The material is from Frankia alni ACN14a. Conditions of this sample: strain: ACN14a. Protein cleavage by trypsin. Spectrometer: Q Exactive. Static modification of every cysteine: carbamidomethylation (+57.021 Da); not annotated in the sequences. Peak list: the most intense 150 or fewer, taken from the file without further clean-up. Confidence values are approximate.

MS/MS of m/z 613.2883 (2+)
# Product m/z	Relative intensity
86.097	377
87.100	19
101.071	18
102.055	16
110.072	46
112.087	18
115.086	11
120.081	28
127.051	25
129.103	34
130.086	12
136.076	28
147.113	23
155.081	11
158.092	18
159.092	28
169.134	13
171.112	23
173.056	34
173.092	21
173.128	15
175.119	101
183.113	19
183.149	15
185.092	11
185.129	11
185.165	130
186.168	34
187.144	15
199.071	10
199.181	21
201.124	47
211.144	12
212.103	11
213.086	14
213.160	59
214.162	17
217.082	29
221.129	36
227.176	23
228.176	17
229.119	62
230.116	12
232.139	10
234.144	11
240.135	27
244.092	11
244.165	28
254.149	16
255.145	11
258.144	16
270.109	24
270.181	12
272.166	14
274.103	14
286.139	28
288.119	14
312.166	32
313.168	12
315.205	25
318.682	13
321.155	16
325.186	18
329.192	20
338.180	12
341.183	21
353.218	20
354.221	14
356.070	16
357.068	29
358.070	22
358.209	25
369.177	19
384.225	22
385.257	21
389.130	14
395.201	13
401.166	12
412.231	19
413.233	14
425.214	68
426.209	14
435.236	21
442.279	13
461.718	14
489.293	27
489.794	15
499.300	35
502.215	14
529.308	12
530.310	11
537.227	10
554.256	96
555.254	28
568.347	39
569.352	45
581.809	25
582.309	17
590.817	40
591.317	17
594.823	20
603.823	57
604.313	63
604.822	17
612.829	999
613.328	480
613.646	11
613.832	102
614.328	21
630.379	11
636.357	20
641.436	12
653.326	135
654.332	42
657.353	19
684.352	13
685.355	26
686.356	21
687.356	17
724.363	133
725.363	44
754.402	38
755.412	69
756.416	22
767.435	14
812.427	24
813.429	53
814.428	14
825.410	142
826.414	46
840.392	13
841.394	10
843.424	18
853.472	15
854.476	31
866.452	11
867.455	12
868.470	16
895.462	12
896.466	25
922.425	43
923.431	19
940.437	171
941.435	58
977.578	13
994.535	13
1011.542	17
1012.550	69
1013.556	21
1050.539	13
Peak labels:
- 175.119: y1+
- 338.180: y2+
- 425.214: y3+
- 554.256: y4+
- 653.326: y5+
- 724.363: y6+
- 825.410: y7+
- 940.437: y8+
- 173.056: b2+
- 286.139: b3+
- 401.166: b4+
- 502.215: b5+
- 158.092: y1-NH3+
- 321.155: y2-NH3+
- 537.227: y4-NH3+
- 922.425: y8-H2O+
- 461.718: y8-H2O++
- 258.144: a3+
- 270.109: int DTA-H2O
- 288.119: int DTA
- 86.097: imm(L/I)
- 102.055: imm(E)
- 112.087: imm(R-NH3)
- 136.076: imm(Y)
- 87.100: imm(L/I) 13C
- 555.254: y4+ 13C
- 654.332: y5+ 13C
- 725.363: y6+ 13C
- 826.414: y7+ 13C
- 923.431: y8-H2O+ 13C
- 941.435: y8+ 13C
Proposed peptide: GDIDTAVESYR
Conf.: 0.99
Modifications: none; Calculated mass: 1224.5622 Da; Error: -0.2 ppm; Matched intensity: 30%; Bond coverage: 9 of 10; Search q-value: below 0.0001; From protein: Thioredoxin (FRAAL5903, Q0RDE1); Location: 156-166; Taxon: Frankia alni; Residues whose order the peaks leave open: G1-D2
Likely also present: VLGTVGEPINPK/2 at m/z 612.35, with y1+ 147.113, b2+ 213.160, y2+ 244.165, b3+ 270.181, y3+ 358.209, y5+ 568.347, y8+ 853.472, y10+ 1011.542